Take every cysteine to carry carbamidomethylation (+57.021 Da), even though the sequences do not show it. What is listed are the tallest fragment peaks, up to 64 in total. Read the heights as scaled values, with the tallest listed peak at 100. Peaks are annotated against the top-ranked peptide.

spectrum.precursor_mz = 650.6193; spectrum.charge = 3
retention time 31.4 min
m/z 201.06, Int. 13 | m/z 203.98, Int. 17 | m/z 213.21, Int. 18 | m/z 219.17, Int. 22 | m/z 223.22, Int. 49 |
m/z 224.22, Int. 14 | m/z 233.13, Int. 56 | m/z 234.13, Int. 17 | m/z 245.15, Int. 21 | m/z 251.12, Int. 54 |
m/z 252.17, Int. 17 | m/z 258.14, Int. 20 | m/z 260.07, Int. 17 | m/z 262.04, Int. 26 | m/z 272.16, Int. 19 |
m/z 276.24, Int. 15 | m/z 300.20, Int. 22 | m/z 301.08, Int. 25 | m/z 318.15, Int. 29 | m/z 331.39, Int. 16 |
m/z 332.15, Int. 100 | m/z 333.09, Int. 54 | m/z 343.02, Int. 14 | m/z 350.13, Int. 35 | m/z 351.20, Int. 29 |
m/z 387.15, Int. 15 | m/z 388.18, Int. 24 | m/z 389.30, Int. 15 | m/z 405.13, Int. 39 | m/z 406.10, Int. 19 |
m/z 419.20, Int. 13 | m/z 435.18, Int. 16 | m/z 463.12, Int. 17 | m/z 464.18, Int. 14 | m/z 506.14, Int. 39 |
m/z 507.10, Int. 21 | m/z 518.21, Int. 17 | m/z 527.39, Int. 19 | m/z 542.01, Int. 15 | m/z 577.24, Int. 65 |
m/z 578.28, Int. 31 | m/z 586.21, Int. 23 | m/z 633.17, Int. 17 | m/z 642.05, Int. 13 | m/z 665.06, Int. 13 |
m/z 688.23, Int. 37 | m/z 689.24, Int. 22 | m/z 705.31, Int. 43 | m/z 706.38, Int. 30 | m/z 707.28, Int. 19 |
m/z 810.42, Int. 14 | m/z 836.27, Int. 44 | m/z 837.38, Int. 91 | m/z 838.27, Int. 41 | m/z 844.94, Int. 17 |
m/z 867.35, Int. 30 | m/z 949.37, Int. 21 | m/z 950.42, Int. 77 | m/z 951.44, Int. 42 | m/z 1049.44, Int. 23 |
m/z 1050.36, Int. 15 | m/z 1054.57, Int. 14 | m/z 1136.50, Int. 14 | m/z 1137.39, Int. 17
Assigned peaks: 258.14 y2-18, 262.04 b2, 276.24 y2, 387.15 y3-18, 388.18 y3-17, 405.13 y3, 518.21 y4, 844.94 y14^2, 867.35 y7
Likeliest peptide: NM[Oxidation]DLEVNNHMAM[Oxidation]LEEK (prob. 0.70); alternatively NM[Oxidation]DLEVNNHM[Oxidation]AMLEEK (prob. 0.20)
Source protein: Translation initiation factor IF-2 (infB, P17889); Protein positions: 26-41; Protein's organism: Bacillus subtilis; Observed mass: 1948.836 Da

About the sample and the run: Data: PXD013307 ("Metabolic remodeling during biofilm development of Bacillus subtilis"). The sample was sourced from Bacillus subtilis subsp. subtilis NCIB 3610 = ATCC 6051 = DSM 10. Sample details: strain: NCIB 3610; material: pellicle biofilm cells; time: 32 h. Proteins were digested with trypsin. The peptide ions were fragmented by HCD. Expect fragment mass errors of up to 0.5 m/z.